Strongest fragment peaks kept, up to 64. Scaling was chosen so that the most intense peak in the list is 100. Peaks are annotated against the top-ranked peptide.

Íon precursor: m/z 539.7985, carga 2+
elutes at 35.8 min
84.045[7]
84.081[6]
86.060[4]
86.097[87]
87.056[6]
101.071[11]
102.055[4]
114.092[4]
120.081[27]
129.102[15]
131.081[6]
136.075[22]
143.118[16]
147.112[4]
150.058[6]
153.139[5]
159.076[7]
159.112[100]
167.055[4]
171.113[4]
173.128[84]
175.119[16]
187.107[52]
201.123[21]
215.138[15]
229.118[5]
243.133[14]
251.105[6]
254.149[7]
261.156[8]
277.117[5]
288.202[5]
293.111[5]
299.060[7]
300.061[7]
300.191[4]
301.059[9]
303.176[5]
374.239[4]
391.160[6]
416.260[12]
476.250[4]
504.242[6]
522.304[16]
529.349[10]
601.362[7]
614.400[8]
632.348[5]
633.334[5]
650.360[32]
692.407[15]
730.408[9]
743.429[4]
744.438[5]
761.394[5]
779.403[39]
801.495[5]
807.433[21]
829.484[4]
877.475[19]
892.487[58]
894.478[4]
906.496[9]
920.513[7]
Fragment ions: y1 +R (175.119) | y2 +L (288.202) | y4 +SF (522.304) | y5 +Q (650.360) | y6 +E (779.403) | y7 +L (892.487) | b2 +SV (187.107) | b3 +L (300.191) | y5-H2O (632.348) | y5-NH3 (633.334) | y6-H2O (761.394) | a2 (159.112) | int LE-CO (215.138) | int LE (243.133) | int QSFL (476.250) | E-H2O immonium (84.045) | L/I immonium (86.097) | Q immonium (101.071) | E immonium (102.055) | F immonium (120.081)
Candidate: SVLEQSFLR
Conf.: 0.99
Mass error: +0.5 ppm; Intensity explained: 54%; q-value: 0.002; Protein match: Origin recognition complex subunit 1 (ORC1, Q13415); Residues: 771-779; Taxon: Homo sapiens; Precursor neutral mass: 1077.582 Da; Residues the ladder does not order: S1-V2, S6-F7

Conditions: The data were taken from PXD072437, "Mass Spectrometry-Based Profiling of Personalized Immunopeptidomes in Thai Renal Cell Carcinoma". Species sampled: Homo sapiens. Recorded for this sample: material: kidney tumour tissue; clinical group: renal cell carcinoma; extract: HLA class I immunopeptides (W6/32 immunoprecipitation); fraction: 4. Protease: none. Run on Q Exactive HF.